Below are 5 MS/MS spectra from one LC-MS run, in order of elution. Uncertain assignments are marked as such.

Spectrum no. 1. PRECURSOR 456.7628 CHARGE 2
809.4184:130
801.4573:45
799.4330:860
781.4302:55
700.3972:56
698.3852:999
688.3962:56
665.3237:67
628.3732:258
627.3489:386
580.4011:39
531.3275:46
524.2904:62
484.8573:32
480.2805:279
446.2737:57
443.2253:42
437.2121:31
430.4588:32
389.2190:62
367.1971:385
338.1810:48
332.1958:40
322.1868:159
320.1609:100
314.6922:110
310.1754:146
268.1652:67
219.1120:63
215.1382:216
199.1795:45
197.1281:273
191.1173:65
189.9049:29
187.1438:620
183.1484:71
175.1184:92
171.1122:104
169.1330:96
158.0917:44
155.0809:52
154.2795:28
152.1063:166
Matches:
  LTAFLGYK: very high
Modified residues: none; Theoretical neutral mass: 911.5117 Da; Precursor mass error: -0.7 ppm; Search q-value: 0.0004; Order not shown by the fragments: Y7-K8
Explained peaks: y2 at 310.1754; y3 at 367.1971; y4 at 480.2805; y5 at 627.3489; y6 at 698.3852; y7 at 799.4330; b2 at 215.1382; y7-H2O at 781.4302; b2-H2O at 197.1281; b3-H2O at 268.1652; a2 at 187.1438; internal-LG at 171.1122; internal-AF-CO at 191.1173; internal-AF at 219.1120; internal-TAF at 320.1609; internal-AFL at 332.1958; internal-AFLG at 389.2190

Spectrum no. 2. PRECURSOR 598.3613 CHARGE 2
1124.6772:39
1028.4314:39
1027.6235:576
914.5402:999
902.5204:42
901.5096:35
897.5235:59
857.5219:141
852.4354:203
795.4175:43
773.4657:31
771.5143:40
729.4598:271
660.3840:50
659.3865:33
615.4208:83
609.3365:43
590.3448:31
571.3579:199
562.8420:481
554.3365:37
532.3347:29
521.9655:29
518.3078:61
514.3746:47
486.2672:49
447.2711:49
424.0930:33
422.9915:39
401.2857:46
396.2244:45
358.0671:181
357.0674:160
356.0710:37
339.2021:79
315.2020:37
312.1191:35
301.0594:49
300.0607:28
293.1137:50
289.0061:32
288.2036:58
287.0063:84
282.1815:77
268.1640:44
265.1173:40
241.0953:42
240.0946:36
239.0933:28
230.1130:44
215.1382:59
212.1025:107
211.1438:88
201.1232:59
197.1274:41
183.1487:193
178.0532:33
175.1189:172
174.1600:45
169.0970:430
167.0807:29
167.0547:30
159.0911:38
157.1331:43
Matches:
  APLGQNTLLLR: low
  APLGQNTILLR: low
Explained peaks for the first candidate: y1 at 175.1189; y2 at 288.2036; y3 at 401.2857; y4 at 514.3746; y5 at 615.4208; y6 at 729.4598; y7 at 857.5219; y8 at 914.5402; y9 at 1027.6235; y10 at 1124.6772; y10++ at 562.8420; b2 at 169.0970; b3 at 282.1815; b4 at 339.2021; internal-PL-CO at 183.1487; internal-TL-H2O at 197.1274; internal-PL at 211.1438; internal-TL at 215.1382; internal-PLG at 268.1640; internal-PLGQ at 396.2244

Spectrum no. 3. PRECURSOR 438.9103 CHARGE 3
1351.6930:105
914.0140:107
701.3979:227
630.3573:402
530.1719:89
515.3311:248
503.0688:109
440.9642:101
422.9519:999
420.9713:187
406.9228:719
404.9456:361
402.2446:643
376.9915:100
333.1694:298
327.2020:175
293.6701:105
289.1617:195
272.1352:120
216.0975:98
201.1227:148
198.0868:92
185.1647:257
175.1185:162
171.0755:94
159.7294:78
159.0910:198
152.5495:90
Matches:
  VINTWADIINR: very high
Modified residues: none; Theoretical neutral mass: 1313.7092 Da; Precursor mass error: -0.1 ppm; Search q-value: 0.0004; Order not shown by the fragments: V1-N3, T4-W5
Explained peaks: y1 at 175.1185; y2 at 289.1617; y3 at 402.2446; y4 at 515.3311; y5 at 630.3573; y6 at 701.3979; b3 at 327.2020; y2-NH3 at 272.1352; a2 at 185.1647; internal-NT-H2O at 198.0868; internal-NT at 216.0975; immonium W at 159.0910

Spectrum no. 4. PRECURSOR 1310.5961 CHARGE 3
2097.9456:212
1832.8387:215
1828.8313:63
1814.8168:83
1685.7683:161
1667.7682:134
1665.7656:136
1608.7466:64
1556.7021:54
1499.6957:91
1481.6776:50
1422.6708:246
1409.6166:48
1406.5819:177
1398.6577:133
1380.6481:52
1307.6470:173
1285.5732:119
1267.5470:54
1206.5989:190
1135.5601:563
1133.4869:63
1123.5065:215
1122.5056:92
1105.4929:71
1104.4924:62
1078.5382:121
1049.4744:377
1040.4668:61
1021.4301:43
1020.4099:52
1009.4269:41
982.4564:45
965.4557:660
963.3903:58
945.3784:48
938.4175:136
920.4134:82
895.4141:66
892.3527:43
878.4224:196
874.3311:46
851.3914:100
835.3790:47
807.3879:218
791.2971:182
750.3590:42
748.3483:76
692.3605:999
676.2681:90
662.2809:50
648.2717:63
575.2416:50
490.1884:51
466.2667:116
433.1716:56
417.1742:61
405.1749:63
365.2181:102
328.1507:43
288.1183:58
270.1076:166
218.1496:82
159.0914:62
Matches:
  YLGPFSGESPSYLTGEFPGDYGWDTAGLSADPETFAK: very high
Modified residues: none; Theoretical neutral mass: 3928.7632 Da; Precursor mass error: +0.8 ppm; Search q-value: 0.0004; Order not shown by the fragments: Y1-E8, P10-S11, G15-E16, P18-D20, P32-E33, A36-K37
Explained peaks: y2 at 218.1496; y3 at 365.2181; y4 at 466.2667; y6 at 692.3605; y7 at 807.3879; y8 at 878.4224; y9 at 965.4557; y10 at 1078.5382; y11 at 1135.5601; y12 at 1206.5989; y13 at 1307.6470; y14 at 1422.6708; y15 at 1608.7466; y16 at 1665.7656; y17 at 1828.8313; y20 at 2097.9456; y20++ at 1049.4744; b8 at 851.3914; b9 at 938.4175; b11 at 1122.5056; b12 at 1285.5732; b13 at 1398.6577; b14 at 1499.6957; b16 at 1685.7683; b17 at 1832.8387; y20-H2O++ at 1040.4668; b9-H2O at 920.4134; b11-H2O at 1104.4924; b13-H2O at 1380.6481; b14-H2O at 1481.6776; b16-H2O at 1667.7682; b17-H2O at 1814.8168; internal-PGD at 270.1076; internal-TGE at 288.1183; internal-PET at 328.1507; internal-FPGD at 417.1742; internal-PGDY at 433.1716; internal-PGDYGW at 676.2681; immonium W at 159.0914; b11-H2O M+1 at 1105.4929

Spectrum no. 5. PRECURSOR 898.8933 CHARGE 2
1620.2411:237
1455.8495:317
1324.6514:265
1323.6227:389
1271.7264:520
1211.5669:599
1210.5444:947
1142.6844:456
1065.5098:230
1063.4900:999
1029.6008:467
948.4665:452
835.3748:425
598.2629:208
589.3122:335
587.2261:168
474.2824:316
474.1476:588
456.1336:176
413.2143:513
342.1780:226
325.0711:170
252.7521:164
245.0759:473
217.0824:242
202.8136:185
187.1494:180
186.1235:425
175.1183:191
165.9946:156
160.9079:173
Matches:
  DENDLFDIMDDWLR: very high
Modified residues: none; Theoretical neutral mass: 1795.7723 Da; Precursor mass error: -0.1 ppm; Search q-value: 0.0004; Order not shown by the fragments: D1-E2, N3-D4, M9-D10, W12-L13
Explained peaks: y1 at 175.1183; y3 at 474.2824; y4 at 589.3122; y6 at 835.3748; y7 at 948.4665; y8 at 1063.4900; y9 at 1210.5444; y10 at 1323.6227; b2 at 245.0759; b4 at 474.1476; b5 at 587.2261; b4-H2O at 456.1336; a2 at 217.0824

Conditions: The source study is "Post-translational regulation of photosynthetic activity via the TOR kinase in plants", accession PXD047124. The sample is from Nicotiana benthamiana. Sample details: material: leaf; treatment: biotin labelling; time: 30 min; extract: streptavidin enrichment of biotinylated proteins. Peptides were generated by digestion with trypsin. Instrument and fragmentation method: Q Exactive, HCD.